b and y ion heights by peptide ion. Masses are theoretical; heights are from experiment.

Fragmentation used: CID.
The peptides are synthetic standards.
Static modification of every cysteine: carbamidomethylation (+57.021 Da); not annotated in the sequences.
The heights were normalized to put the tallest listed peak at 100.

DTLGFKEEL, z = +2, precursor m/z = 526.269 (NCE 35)
```text
217.082|19 <b2>
261.145|3 <y2>
330.166|14 <b3>
333.179|1 <y5 2+>
387.187|16 <b4>
390.187|3 <y3>
396.200|2 <b7 2+>
418.232|37 <y7 2+>
460.722|44 <b8 2+>
468.755|1 <y8 2+>
518.282|58 <y4>
534.256|11 <b5>
662.351|3 <b6>
665.350|25 <y5>
722.372|100 <y6>
791.393|12 <b7>
835.456|42 <y7>
920.436|55 <b8>
```

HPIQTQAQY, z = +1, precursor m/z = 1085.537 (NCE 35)
```text
310.140|1 <y2>
381.177|2 <y3>
476.262|9 <b4>
509.235|8 <y4>
577.309|6 <b5>
610.283|17 <y5>
705.368|20 <b6>
738.342|54 <y6>
776.405|40 <b7>
851.426|52 <y7>
904.464|76 <b8>
948.479|100 <y8>
```

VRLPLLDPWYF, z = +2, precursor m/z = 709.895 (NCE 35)
```text
256.177|2 <b2>
329.150|6 <y2>
346.745|3 <b6 2+>
369.261|3 <b3>
452.784|2 <b8 2+>
466.314|2 <b4>
515.229|2 <y3>
545.824|18 <b9 2+>
579.398|11 <b5>
612.282|24 <y4>
627.356|100 <b10 2+>
660.361|1 <y10 2+>
692.482|40 <b6>
727.309|7 <y5>
807.509|27 <b7>
840.393|2 <y6>
904.561|1 <b8>
1050.530|3 <y8>
1090.641|14 <b9>
1163.614|2 <y9>
1253.704|3 <b10>
```

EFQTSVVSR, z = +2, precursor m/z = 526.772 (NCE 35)
```text
175.119|15 <y1>
230.648|3 <y4 2+>
262.151|72 <y2>
277.118|7 <b2>
361.219|100 <y3>
388.717|18 <y7 2+>
405.177|7 <b3>
460.288|43 <y4>
462.251|3 <y8 2+>
506.225|10 <b4>
547.320|65 <y5>
593.257|5 <b5>
648.367|65 <y6>
692.325|3 <b6>
776.426|25 <y7>
791.393|10 <b7>
878.425|12 <b8>
```

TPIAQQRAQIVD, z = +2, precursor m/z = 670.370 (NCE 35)
```text
233.113|3 <y2>
312.192|3 <b3>
346.197|3 <y3>
383.229|4 <b4>
474.256|3 <y4>
497.775|27 <b9 2+>
511.287|4 <b5>
545.293|15 <y5>
554.317|93 <b10 2+>
571.320|4 <y10 2+>
603.851|100 <b11 2+>
619.846|6 <y11 2+>
639.346|8 <b6>
701.394|5 <y6>
795.447|5 <b7>
829.453|6 <y7>
866.484|9 <b8>
957.511|6 <y8>
994.543|15 <b9>
1028.548|9 <y9>
1107.627|11 <b10>
1141.632|2 <y10>
```

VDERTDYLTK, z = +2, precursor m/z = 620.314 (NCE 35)
```text
248.160|3 <y2>
448.745|5 <y7 2+>
513.267|100 <y8 2+>
524.308|12 <y4>
716.321|8 <b6>
879.384|4 <b7>
992.468|6 <b8>
1093.516|4 <b9>
```

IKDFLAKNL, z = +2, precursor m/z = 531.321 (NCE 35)
```text
242.186|5 <b2>
246.145|3 <y2>
357.213|5 <b3>
374.240|4 <y3>
408.753|23 <b7 2+>
445.277|6 <y4>
465.774|100 <b8 2+>
474.779|22 <y8 2+>
504.282|3 <b4>
558.361|4 <y5>
617.366|4 <b5>
688.403|6 <b6>
705.429|7 <y6>
816.498|21 <b7>
820.456|19 <y7>
930.541|3 <b8>
948.551|2 <y8>
```